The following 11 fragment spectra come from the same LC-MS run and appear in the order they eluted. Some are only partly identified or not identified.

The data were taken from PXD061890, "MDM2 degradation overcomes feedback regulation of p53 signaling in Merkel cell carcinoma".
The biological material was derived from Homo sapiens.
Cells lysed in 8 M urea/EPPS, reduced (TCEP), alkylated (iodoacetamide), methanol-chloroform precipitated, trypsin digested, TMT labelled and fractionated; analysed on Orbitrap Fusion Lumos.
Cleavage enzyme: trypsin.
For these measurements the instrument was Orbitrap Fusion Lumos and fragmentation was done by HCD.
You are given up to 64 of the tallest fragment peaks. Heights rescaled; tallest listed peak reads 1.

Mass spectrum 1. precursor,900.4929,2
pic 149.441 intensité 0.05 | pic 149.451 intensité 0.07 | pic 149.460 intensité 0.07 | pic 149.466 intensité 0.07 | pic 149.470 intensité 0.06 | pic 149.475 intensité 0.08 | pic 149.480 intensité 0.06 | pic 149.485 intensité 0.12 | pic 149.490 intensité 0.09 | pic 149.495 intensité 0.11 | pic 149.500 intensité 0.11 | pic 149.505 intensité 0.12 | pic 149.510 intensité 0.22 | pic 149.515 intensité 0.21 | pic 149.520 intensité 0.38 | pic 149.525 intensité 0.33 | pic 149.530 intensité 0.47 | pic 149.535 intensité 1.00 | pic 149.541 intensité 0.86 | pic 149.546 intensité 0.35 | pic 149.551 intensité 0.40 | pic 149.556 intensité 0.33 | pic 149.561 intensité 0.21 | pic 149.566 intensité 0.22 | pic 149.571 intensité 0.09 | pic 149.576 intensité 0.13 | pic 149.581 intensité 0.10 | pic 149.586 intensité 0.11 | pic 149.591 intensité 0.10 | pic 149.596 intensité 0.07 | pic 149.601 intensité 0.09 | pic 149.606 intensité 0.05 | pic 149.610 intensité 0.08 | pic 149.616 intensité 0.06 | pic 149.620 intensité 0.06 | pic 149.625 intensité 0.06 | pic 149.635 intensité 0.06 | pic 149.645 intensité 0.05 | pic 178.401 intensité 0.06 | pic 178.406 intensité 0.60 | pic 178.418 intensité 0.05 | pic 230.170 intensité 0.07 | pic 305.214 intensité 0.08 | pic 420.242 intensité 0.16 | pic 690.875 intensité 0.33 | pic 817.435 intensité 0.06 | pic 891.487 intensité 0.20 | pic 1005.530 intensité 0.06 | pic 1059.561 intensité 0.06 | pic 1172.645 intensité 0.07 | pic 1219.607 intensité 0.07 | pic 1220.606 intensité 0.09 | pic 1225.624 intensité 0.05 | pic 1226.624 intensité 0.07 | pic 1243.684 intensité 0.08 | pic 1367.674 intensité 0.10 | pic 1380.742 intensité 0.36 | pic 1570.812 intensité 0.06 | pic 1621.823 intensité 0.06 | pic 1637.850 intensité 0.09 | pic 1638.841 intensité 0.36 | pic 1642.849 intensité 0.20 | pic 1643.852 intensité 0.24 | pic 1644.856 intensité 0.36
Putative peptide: [TMTpro]-DHALLEEQSK[TMTpro], carrying a sodium ion in place of a proton (+21.982 Da) at an undetermined site (about even)
What each peak is:
mz,ion
305.21,whole tag
420.24,b1
690.88,y9^2+
817.44,y4
891.49,prec-18^2+
1059.56,y6
1172.65,y7
1243.68,y8
1380.74,y9

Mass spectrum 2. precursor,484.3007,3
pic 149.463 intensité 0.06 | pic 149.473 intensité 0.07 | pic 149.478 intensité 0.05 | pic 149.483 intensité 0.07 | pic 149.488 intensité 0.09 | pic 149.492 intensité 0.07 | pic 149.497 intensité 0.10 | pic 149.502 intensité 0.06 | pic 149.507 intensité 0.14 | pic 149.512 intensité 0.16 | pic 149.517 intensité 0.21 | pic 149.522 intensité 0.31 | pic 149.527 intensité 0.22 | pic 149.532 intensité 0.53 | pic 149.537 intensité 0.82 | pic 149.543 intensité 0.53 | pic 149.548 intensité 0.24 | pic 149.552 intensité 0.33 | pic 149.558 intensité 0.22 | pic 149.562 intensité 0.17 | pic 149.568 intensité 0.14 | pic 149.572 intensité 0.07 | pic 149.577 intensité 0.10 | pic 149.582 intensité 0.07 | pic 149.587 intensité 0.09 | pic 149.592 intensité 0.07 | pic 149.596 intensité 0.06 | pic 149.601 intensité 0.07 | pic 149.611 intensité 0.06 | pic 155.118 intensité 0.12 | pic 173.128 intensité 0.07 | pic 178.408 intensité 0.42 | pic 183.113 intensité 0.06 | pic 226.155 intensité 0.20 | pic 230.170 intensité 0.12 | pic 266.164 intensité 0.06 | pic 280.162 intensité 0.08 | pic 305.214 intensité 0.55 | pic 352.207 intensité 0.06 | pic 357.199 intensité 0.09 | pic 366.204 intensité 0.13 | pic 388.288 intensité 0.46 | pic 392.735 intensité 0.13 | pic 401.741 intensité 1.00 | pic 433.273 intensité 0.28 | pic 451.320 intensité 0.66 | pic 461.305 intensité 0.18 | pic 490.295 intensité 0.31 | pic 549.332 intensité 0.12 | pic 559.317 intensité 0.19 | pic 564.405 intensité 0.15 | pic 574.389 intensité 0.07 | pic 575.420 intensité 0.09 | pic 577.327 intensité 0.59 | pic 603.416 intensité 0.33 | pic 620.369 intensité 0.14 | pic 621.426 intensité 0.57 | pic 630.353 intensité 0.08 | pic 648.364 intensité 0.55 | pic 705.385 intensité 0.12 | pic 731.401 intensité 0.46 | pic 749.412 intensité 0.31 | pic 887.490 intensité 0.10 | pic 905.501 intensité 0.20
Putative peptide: no confident match

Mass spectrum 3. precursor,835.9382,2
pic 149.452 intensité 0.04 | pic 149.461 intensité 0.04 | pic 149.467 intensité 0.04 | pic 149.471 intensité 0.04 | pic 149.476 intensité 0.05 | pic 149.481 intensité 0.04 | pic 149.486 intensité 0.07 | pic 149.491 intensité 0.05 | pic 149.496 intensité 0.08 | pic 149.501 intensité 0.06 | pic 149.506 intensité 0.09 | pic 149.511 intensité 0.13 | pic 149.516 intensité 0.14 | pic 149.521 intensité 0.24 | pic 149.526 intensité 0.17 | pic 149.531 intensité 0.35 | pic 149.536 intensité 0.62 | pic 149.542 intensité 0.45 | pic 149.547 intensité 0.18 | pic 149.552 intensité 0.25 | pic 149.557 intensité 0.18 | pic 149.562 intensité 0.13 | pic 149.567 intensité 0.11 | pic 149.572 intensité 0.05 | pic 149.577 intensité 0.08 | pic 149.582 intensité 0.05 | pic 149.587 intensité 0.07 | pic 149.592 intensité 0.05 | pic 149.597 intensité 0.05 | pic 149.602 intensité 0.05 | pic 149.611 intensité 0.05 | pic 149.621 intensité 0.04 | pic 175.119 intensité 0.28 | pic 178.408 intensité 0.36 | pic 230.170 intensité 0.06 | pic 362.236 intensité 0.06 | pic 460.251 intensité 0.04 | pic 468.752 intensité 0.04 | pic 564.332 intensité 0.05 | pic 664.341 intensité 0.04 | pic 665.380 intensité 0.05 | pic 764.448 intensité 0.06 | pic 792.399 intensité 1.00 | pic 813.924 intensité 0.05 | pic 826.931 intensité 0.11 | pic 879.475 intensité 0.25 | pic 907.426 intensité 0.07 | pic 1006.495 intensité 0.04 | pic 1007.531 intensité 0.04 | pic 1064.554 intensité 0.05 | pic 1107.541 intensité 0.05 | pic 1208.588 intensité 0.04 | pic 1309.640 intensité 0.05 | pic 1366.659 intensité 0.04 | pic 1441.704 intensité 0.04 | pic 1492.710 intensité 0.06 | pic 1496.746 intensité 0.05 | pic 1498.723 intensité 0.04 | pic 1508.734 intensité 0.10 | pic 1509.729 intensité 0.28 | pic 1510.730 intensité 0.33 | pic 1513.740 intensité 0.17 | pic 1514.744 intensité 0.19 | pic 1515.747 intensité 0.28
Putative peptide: [TMTpro]-GTTTVDGAGFGIDR (almost certain)
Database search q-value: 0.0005; Taxon: Homo sapiens
What each peak is:
mz,ion
175.12,y1
362.24,b1
460.25,y4
564.33,b3
664.34,y6
665.38,b4
764.45,b5
792.40,y8
826.93,prec-18^2+
879.48,b6
907.43,y9
1006.50,y10
1007.53,b8
1064.55,b9
1107.54,y11
1208.59,y12
1309.64,y13
1496.75,b13

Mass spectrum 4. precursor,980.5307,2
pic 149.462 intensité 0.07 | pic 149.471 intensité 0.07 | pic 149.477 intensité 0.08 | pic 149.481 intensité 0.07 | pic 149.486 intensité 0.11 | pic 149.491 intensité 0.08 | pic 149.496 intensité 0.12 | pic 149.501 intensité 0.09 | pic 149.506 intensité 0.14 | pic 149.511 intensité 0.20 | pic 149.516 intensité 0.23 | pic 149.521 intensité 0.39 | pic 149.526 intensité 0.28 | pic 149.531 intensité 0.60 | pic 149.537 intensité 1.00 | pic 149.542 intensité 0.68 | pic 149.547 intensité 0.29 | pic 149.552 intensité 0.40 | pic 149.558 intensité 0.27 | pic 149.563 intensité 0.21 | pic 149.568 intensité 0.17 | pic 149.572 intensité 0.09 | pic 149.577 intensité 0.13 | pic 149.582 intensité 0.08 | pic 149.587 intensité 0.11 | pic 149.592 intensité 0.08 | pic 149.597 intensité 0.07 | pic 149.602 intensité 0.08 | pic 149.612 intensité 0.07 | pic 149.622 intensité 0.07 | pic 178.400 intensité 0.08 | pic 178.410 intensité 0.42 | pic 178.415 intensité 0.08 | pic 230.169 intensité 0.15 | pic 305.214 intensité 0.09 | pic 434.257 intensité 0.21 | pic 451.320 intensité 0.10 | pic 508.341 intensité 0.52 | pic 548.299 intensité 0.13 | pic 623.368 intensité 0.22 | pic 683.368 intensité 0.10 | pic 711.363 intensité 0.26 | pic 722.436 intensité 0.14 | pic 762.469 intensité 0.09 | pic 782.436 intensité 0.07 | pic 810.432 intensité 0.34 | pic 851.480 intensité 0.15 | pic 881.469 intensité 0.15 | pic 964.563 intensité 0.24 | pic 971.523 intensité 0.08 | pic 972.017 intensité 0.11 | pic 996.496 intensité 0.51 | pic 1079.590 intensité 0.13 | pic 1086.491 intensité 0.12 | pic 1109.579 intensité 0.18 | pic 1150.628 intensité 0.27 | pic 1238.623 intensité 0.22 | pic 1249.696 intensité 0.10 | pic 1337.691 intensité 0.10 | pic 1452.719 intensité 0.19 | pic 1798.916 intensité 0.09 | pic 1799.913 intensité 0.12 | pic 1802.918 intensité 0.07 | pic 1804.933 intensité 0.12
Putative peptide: [TMTpro]-ENYVADIEVDGK[TMTpro] (almost certain)
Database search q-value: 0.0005; Termini: one end was not made by the enzyme
What each peak is:
mz,ion
305.21,whole tag
434.26,b1
451.32,y1
508.34,y2
548.30,b2
623.37,y3
683.37,a3
711.36,b3
722.44,y4
782.44,a4
810.43,b4
851.48,y5
881.47,b5
964.56,y6
971.52,prec-18^2+
972.02,prec-17^2+
996.50,b6
1079.59,y7
1109.58,b7
1150.63,y8
1238.62,b8
1249.70,y9
1337.69,b9
1452.72,b10

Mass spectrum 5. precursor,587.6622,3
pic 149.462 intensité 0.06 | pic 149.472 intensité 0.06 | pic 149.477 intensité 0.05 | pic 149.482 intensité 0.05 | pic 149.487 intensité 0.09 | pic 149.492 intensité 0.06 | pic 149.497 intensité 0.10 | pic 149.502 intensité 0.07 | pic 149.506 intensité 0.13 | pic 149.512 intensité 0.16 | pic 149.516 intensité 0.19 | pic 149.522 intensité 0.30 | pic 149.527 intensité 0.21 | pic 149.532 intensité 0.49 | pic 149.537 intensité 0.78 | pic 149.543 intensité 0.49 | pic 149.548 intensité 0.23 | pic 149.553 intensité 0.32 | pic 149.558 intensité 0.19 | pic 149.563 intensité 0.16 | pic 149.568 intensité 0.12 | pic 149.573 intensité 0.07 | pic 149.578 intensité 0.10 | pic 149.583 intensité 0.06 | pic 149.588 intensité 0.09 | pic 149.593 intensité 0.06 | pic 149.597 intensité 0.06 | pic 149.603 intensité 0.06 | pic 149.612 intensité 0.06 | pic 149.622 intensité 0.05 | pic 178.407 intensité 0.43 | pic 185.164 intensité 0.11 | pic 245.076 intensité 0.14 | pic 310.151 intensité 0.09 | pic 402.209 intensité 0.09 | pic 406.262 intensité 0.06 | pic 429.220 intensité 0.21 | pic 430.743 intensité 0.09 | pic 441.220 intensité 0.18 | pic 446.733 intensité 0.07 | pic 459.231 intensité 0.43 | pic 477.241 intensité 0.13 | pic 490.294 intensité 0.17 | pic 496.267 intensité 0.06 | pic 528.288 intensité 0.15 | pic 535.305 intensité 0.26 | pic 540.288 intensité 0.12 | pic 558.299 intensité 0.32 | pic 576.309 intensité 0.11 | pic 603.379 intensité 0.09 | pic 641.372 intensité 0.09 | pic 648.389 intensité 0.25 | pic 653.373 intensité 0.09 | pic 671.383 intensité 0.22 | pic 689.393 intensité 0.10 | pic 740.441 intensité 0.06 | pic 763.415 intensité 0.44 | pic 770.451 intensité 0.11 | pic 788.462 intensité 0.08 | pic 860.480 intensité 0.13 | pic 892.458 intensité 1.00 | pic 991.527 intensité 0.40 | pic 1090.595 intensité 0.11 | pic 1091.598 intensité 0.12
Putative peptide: unassigned

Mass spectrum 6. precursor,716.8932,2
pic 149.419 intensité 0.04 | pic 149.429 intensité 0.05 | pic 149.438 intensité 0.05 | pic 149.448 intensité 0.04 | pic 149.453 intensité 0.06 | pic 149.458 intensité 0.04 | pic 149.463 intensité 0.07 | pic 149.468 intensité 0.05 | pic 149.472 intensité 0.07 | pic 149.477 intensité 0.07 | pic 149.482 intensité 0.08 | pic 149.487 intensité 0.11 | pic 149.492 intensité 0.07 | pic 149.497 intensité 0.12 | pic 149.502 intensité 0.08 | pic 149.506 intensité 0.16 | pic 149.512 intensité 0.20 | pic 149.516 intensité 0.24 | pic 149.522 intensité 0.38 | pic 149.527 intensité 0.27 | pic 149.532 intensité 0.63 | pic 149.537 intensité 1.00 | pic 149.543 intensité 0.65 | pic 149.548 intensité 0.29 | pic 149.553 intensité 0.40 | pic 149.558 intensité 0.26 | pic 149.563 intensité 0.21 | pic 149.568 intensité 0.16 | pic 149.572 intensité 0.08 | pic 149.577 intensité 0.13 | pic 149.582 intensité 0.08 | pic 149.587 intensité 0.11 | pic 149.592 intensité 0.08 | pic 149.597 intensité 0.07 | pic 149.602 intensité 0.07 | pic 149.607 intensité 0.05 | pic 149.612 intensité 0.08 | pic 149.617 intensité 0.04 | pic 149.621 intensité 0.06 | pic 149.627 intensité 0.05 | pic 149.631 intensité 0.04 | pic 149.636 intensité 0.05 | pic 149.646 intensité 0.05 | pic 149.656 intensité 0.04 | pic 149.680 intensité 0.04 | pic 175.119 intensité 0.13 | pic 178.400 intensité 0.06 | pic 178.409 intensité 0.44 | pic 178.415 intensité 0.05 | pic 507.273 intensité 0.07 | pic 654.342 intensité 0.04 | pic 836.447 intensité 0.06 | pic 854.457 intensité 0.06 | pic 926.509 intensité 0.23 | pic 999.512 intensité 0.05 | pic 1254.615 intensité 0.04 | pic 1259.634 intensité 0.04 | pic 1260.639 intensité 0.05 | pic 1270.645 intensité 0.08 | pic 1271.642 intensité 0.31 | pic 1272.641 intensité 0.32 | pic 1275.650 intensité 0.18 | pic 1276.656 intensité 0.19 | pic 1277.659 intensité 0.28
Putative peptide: [TMTpro]-SDFISYLQR (about even)
What each peak is:
mz,ion
175.12,y1
507.27,b2
654.34,b3
836.45,b5-18
854.46,b5
926.51,y7
999.51,b6-18

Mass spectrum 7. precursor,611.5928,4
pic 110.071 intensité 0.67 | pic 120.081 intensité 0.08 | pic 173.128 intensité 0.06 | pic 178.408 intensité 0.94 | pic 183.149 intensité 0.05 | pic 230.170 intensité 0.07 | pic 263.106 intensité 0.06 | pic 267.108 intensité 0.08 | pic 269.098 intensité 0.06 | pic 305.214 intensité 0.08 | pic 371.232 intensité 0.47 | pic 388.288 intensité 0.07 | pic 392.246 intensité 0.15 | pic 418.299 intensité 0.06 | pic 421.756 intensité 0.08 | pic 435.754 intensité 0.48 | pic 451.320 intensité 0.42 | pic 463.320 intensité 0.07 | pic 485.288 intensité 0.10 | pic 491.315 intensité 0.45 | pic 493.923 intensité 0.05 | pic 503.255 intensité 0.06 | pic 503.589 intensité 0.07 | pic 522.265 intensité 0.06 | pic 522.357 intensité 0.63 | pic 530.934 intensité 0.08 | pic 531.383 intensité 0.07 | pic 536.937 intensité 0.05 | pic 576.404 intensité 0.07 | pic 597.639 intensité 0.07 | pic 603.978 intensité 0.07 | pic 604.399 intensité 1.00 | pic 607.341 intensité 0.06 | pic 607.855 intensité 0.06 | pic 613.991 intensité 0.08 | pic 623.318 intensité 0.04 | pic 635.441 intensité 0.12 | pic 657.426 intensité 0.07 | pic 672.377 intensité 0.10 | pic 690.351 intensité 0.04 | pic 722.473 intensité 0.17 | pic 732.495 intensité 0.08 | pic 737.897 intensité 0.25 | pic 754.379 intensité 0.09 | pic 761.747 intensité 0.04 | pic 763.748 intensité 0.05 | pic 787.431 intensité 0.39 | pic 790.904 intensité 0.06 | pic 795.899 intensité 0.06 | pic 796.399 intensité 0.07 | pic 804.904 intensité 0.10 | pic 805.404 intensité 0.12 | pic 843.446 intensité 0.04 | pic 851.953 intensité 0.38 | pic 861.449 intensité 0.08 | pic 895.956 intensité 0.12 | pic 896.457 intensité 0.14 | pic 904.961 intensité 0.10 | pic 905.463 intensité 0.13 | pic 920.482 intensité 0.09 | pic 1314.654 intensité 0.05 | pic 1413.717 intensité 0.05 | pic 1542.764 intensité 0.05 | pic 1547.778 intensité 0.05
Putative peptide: [TMTpro]-SVLHEVMEQQTLSIAK[TMTpro], carrying a sodium ion in place of a proton (+21.982 Da) at an undetermined site (highly likely)
Taxon: Homo sapiens
What each peak is:
mz,ion
110.07,Imm-H
267.11,HE internal
305.21,whole tag
371.23,b4^2+
392.25,b1
435.75,b5^2+
451.32,y1
463.32,a2
485.29,b6^2+
491.32,b2
522.36,y2
576.40,a3
604.40,b3
607.34,prec-17^4+
613.99,y13^3+
635.44,y3
672.38,y9^2+
690.35,b9^2+
722.47,y4
737.90,y10^2+
754.38,b10^2+
787.43,y11^2+
795.90,b11-18^2+
796.40,b11-18^2+ M+1
804.90,b11^2+
805.40,b11^2+ M+1
843.45,y12-17^2+
851.95,y12^2+
861.45,b12^2+
895.96,b13-18^2+
896.46,b13-18^2+ M+1
904.96,b13^2+
905.46,b13^2+ M+1
920.48,y13^2+

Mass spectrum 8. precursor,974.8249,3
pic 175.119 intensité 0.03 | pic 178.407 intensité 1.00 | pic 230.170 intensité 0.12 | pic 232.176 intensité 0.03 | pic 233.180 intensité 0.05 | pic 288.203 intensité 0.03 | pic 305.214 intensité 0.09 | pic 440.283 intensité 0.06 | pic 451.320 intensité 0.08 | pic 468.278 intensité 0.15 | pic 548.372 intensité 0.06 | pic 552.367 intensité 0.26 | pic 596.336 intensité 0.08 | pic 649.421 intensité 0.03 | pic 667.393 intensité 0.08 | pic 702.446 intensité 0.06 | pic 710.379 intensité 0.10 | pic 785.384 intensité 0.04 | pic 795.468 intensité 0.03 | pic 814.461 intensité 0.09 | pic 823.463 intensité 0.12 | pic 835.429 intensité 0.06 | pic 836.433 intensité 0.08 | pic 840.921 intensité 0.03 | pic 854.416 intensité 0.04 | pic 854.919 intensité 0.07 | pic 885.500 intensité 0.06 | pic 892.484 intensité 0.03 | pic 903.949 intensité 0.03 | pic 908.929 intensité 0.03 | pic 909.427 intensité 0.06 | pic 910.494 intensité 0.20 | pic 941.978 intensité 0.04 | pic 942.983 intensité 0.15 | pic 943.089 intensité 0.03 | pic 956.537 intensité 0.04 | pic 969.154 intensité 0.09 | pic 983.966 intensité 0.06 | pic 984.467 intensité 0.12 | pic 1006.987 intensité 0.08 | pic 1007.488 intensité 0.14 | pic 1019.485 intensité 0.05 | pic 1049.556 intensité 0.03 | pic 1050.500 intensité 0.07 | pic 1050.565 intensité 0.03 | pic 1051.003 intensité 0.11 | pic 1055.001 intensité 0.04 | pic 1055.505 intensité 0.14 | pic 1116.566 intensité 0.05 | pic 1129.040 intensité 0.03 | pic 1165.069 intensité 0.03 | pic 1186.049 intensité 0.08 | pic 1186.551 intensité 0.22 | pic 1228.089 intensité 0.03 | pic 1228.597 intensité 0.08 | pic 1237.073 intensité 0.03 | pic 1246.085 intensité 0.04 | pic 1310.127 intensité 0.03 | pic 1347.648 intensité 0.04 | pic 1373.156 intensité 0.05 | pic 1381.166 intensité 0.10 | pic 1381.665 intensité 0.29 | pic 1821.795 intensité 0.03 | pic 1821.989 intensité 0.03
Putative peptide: no reliable match

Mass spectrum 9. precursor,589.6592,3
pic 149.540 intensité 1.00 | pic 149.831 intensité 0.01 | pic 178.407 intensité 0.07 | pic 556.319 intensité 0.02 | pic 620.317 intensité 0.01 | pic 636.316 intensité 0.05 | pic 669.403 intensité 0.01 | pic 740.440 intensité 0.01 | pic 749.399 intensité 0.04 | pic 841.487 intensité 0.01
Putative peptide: [TMTpro]-SN[Deamidated]EILTAIIQGM[Oxidation]R (more likely than not)
What each peak is:
mz,ion
556.32,y5-64
620.32,y5
636.32,b3
669.40,y6-64
740.44,y7-64
749.40,b4
841.49,y8-64

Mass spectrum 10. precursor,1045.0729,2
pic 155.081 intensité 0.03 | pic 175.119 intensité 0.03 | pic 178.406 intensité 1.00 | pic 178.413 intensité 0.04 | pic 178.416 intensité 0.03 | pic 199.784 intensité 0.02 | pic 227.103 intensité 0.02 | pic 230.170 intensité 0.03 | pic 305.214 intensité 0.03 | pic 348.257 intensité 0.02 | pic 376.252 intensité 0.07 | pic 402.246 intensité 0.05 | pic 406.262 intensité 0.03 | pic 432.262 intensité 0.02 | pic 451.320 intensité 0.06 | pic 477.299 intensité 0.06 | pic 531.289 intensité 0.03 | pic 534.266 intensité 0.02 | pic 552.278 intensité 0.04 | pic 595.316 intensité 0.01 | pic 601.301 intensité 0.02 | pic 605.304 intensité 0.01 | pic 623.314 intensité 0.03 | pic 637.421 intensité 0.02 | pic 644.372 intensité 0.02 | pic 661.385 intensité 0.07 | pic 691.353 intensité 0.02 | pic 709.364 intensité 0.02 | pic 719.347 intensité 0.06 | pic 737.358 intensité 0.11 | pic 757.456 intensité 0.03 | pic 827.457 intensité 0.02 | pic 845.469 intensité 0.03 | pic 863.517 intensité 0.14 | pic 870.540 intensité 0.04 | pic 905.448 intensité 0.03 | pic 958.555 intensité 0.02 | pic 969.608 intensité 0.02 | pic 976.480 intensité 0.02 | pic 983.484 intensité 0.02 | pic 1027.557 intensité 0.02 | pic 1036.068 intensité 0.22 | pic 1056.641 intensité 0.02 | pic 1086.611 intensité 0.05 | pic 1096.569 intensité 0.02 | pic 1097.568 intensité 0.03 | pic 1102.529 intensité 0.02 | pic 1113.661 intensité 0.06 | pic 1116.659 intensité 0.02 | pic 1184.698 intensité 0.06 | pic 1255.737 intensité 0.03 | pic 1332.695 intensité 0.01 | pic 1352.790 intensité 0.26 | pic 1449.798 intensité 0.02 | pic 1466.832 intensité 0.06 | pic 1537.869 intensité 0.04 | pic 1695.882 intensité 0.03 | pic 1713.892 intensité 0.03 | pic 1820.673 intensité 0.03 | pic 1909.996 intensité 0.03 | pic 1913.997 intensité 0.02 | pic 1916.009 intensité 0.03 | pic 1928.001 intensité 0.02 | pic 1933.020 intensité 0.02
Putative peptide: none found

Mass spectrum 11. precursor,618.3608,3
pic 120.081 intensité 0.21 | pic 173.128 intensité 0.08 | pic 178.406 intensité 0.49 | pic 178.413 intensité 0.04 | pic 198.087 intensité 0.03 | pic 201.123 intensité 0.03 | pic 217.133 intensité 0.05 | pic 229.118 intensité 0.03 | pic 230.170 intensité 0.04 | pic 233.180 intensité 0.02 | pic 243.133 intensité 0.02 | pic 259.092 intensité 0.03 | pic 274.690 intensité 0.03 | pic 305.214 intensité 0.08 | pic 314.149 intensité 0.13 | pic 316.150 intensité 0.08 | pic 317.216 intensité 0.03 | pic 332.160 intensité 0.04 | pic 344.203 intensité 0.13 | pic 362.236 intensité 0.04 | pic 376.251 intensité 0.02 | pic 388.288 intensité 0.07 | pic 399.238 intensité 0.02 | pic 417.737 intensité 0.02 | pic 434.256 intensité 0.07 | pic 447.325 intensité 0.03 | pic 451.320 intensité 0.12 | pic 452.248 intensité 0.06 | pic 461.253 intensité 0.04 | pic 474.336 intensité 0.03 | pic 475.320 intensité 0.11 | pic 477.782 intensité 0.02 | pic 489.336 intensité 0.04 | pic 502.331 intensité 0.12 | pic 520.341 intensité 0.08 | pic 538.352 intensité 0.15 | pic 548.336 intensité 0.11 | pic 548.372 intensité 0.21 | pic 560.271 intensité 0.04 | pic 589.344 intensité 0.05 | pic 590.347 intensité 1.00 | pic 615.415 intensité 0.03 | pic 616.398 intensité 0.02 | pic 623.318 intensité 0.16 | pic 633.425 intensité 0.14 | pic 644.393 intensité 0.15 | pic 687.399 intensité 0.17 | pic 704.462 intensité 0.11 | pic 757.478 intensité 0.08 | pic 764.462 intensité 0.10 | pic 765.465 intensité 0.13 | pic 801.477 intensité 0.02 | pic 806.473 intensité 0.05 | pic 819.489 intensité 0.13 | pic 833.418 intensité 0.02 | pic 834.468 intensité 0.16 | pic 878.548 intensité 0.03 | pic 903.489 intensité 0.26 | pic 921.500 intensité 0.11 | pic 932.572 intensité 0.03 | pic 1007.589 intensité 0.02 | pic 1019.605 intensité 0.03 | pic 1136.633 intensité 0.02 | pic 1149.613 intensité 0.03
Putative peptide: [TMTpro]-GIDPFSLDALS[Dehydrated]K[TMTpro] (more likely than not)
What each peak is:
mz,ion
120.08,Imm-F
173.13,SL-28 internal
201.12,SL internal
229.12,ID internal
305.21,whole tag
314.15,PFS-18 internal
316.15,SLD internal
317.22,y3^2+
332.16,PFS internal
362.24,b1
447.33,a2
451.32,y1
475.32,b2
502.33,y2-18
520.34,y2
560.27,PFSLD internal
590.35,b3
615.42,y3-18
616.40,y3-17
633.43,y3
687.40,b4
704.46,y4
801.48,y5-18
806.47,a5
819.49,y5
834.47,b5
903.49,b6-18
921.50,b6
932.57,y6
1019.61,y7
1149.61,b8